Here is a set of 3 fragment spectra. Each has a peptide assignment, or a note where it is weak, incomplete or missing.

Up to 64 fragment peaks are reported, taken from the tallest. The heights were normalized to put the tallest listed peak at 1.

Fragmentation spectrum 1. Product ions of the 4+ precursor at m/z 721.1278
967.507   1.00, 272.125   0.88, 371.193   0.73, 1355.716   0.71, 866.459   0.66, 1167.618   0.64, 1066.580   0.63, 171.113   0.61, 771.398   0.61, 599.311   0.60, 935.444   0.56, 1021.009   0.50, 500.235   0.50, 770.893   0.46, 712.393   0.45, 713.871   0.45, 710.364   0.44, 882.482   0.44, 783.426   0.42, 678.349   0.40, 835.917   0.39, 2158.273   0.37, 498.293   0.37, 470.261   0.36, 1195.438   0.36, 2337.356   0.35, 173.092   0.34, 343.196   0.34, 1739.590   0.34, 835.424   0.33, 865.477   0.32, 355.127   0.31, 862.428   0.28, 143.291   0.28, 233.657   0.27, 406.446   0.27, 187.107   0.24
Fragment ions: 272.125 b3; 371.193 b4; 470.261 b5; 599.311 b6; 712.393 b7; 882.482 b9; 343.196 a4
Interpretation: VGDVVEIIGLAEENASTTVTGVEM[Oxidation]FRK selected as M+1, probability 0.60

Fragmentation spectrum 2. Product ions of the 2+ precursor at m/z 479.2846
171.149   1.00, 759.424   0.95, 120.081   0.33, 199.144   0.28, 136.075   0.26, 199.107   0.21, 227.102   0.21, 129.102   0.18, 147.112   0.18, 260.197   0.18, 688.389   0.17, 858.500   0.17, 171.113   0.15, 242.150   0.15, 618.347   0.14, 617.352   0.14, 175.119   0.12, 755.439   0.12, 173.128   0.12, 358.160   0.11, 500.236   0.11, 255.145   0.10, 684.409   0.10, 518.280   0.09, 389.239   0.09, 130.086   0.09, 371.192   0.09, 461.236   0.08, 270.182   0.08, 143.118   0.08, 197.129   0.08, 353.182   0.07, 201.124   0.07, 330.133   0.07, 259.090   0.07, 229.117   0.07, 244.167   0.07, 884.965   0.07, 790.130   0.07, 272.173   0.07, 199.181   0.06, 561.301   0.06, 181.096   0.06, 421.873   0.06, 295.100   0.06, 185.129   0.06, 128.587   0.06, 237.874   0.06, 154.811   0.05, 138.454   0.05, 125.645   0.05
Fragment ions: 147.112 y1; 260.197 y2; 389.239 y3; 518.280 y4; 617.352 y5; 688.389 y6; 759.424 y7; 858.500 y8; 199.144 b2; 270.182 b3; 129.102 y1-H2O; 130.086 y1-NH3; 171.149 a2; 143.118 VA-CO internal; 171.113 VA internal; 201.124 VE-CO internal; 229.117 VE internal; 242.150 VAA internal; 358.160 VEE internal; 371.192 AAVE internal
Interpretation: VVAAVEELK, probability 0.99
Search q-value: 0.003

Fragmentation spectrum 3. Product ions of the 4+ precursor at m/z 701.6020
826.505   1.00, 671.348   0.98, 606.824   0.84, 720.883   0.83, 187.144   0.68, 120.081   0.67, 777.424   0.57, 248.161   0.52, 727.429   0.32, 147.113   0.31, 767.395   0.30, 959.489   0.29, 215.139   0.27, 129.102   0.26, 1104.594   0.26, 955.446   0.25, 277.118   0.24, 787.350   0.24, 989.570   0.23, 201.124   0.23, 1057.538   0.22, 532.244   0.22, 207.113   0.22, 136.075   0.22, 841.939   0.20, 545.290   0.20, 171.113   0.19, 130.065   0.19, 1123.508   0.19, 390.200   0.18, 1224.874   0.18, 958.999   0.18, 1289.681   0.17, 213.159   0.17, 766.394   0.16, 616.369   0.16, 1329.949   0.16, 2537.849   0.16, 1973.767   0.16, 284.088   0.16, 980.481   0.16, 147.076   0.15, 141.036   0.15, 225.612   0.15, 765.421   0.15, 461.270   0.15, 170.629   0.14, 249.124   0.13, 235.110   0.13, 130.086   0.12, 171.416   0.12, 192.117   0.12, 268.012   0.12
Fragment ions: 147.113 y1; 248.161 y2; 461.270 y4; 606.824 y12^2+; 671.348 y13^2+; 720.883 y14^2+; 777.424 y15^2+; 841.939 y16^2+; 958.999 y18^2+; 215.139 b2; 787.350 b7; 129.102 y1-H2O; 130.086 y1-NH3; 955.446 b9-H2O; 187.144 a2; 201.124 VT internal; 207.113 SF-CO internal; 213.159 IV internal; 235.110 SF internal; 249.124 FE-CO internal; 277.118 FE internal; 390.200 FEI internal; 120.081 imm. F
Interpretation: TLEEGQEVSFEIVEGNRGPQAANVTK selected as M+1, probability 0.90
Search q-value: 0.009

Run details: Peptides were generated by digestion with trypsin. Instrument and fragmentation method: Q Exactive HF, HCD.